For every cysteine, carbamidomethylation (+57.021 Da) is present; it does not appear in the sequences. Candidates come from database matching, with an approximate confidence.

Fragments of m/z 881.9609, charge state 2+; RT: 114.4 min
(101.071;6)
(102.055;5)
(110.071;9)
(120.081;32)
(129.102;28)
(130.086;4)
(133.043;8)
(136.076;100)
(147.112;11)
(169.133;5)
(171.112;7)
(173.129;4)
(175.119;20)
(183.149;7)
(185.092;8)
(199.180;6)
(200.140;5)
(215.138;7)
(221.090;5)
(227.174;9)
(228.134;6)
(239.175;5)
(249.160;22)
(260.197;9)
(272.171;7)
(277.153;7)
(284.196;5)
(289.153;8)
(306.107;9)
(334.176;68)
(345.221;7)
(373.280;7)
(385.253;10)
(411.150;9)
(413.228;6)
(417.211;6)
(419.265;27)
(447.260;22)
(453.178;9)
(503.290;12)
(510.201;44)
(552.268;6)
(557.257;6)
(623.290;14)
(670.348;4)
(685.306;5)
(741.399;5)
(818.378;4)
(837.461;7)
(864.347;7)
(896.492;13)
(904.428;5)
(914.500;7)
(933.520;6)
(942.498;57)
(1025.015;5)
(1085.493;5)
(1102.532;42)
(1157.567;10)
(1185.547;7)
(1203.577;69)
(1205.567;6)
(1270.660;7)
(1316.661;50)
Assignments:
mz,ion
175.12,y1
345.22,y3
503.29,y5
942.50,y9
1102.53,y10
1203.58,y11
1316.66,y12
171.11,b2
334.18,b3
447.26,b4
1085.49,y10-NH3
419.27,a4
199.18,int(IL-CO)
200.14,int(NL-CO)
215.14,int(LT)
221.09,int(GY)
227.17,int(IL)
228.13,int(NL)
249.16,int(YI-CO)
277.15,int(YI)
133.04,immonium C(cam)
136.08,immonium Y
Interpretation: LGYILTCPS[Formyl]NLGTGLR
Posterior probability: 85%
Other candidates: none close
Modifications: formylation on S9
Molecular formula: C77H127N21O24S
Theoretical neutral mass: 1761.9084 Da
Bonds covered: 9 of 15
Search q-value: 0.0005
Residues the ladder does not order: L1-G2, P8-L11, G12-T13, G14-L15

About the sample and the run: Species sampled: Mus musculus. The sample: genotype: wild type; material: heart; extract: integral membrane fraction (carbonate-extracted); time: adult. Peptides were produced with trypsin as the protease.